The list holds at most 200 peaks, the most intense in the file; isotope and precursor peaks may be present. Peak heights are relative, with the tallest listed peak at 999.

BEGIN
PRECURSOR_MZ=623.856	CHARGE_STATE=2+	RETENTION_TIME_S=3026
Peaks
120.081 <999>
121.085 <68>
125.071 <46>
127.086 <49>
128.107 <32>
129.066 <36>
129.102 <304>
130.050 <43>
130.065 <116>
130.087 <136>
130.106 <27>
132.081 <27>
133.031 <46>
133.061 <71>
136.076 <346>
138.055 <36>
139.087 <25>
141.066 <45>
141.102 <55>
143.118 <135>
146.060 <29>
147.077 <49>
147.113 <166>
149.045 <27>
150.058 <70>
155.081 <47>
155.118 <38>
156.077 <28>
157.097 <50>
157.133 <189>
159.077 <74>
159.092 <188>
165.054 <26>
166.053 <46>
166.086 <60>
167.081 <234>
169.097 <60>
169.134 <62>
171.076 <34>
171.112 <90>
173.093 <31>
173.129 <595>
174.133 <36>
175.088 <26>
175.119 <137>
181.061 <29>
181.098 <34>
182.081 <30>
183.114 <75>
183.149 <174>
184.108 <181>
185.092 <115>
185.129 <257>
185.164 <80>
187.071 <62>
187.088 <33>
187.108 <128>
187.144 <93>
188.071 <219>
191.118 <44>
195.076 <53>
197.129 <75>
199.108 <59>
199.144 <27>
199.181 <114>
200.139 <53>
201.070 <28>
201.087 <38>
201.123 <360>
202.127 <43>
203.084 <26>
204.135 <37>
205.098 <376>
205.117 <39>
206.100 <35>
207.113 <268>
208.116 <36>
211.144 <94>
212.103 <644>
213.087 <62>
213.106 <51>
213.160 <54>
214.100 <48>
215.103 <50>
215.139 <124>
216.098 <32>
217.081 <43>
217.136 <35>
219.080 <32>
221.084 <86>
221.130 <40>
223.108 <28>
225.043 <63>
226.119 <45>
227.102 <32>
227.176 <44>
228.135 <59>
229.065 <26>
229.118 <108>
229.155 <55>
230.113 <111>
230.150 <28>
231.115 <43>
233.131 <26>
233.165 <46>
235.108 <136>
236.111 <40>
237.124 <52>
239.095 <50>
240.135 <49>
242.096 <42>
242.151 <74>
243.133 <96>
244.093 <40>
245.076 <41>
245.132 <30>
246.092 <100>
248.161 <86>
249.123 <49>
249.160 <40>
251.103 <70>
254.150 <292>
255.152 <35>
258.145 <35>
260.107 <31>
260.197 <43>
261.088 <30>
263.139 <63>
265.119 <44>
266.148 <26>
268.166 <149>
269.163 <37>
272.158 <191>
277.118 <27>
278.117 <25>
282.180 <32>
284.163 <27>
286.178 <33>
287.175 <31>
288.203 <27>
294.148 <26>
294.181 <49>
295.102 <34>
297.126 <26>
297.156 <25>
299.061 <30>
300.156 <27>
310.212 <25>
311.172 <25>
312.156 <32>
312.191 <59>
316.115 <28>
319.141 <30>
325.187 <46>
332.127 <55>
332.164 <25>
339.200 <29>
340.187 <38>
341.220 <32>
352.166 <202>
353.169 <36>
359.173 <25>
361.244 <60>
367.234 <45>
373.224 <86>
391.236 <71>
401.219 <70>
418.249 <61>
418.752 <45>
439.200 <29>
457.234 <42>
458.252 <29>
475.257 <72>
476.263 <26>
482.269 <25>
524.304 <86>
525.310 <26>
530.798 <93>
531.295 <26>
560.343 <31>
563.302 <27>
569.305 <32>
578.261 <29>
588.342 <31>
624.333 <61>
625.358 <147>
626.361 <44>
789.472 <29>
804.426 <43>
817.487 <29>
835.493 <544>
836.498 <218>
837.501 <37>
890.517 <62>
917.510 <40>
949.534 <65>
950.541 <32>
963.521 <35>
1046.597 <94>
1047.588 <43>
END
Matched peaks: 147.11 (y1) | 248.16 (y2) | 361.24 (y3) | 524.30 (y4) | 835.49 (y7) | 418.25 (y7(2+)) | 949.53 (y8) | 1046.60 (y9) | 201.12 (b2) | 129.10 (y1-18) | 130.09 (y1-17) | 230.15 (y2-18) | 817.49 (y7-18) | 183.11 (b2-18) | 173.13 (a2) | 294.18 (internal PIT-18) | 312.19 (internal PIT) | 325.19 (internal LPN) | 475.26 (internal PITY) | 588.34 (internal PITYL) | 136.08 (Y immonium) | 174.13 (a2 isotope) | 202.13 (b2 isotope) | 418.75 (y7(2+) isotope) | 476.26 (internal PITY isotope) | 525.31 (y4 isotope) | 836.50 (y7 isotope) | 837.50 (y7 2nd isotope) | 950.54 (y8 isotope)
Peptide candidates:
* SLPNPITYLTK, 99%
Mods: none; Cleavages seen: 7 of 10; From protein: NADH dehydrogenase [ubiquinone] 1 beta subcomplex subunit 10 (Ndufb10, Q9DCS9); Residues: 25-35; Species: Mus musculus; Peptide ends: one end was not made by the enzyme; Residues whose order the peaks leave open: S1-L2, P5-T7

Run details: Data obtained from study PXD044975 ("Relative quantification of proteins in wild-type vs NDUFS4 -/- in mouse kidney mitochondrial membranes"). The analysed material came from Mus musculus. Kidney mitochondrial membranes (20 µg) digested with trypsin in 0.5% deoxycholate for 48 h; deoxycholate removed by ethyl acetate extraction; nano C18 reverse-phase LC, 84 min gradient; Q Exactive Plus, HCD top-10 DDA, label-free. Experimental condition: material: kidney mitochondrial membranes; genotype: Ndufs4 knockout (-/-); health: Leigh syndrome model; time: age 4-5 weeks. Digestion was done with trypsin. Precursor fragmentation: HCD.